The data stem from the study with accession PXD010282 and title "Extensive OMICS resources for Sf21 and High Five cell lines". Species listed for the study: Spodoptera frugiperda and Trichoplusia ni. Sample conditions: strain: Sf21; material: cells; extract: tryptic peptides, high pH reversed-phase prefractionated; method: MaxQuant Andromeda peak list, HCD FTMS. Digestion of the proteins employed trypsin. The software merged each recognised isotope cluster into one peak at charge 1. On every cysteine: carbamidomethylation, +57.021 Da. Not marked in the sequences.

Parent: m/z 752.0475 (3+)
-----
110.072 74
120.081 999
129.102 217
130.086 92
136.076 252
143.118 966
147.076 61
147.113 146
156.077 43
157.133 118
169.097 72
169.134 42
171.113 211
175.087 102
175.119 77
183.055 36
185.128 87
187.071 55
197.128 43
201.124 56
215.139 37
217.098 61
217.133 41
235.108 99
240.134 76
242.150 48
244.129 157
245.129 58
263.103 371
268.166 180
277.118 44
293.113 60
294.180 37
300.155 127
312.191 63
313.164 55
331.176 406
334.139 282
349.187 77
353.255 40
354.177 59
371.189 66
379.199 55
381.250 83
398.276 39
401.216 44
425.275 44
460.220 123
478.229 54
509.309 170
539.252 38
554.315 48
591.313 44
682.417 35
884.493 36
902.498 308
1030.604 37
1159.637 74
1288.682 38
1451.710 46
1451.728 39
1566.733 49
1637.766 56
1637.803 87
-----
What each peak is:
147.113  y1 +K
349.187  y2 +W[Oxidation]
478.229  y3 +E
591.313  y4 +I
902.498  y7 +PTL
1159.637  y9 +EK
1288.682  y10 +E
1637.803  y13 +ADY
171.113  b2 +GI
129.102  y1-H2O
130.086  y1-NH3
331.176  y2-H2O
460.220  y3-H2O
884.493  y7-H2O
143.118  a2
157.133  int(AI-CO)
185.128  int(AI)
187.071  int(DA)
197.128  int(TL-H2O)
215.139  int(TL)
235.108  int(FD-CO)
263.103  int(FD)
293.113  int(YE)
294.180  int(PTL-H2O)
300.155  int(DAI)
312.191  int(PTL)
334.139  int(FDA)
425.275  int(PTLI)
554.315  int(PTLIE)
120.081  imm. F
136.076  imm. Y
Putative peptide: GIFDAIADYEEKPTLIEW[Oxidation]K
Certainty: 90%
Next best: none
Elemental formula: C105H156N22O33 | Calculated mass: 2253.1205 Da | Intensity explained: 72% | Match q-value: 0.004 | Order not fixed by the main ion series: G1-I2, F3-I6, A7-Y9, E11-K12, P13-L15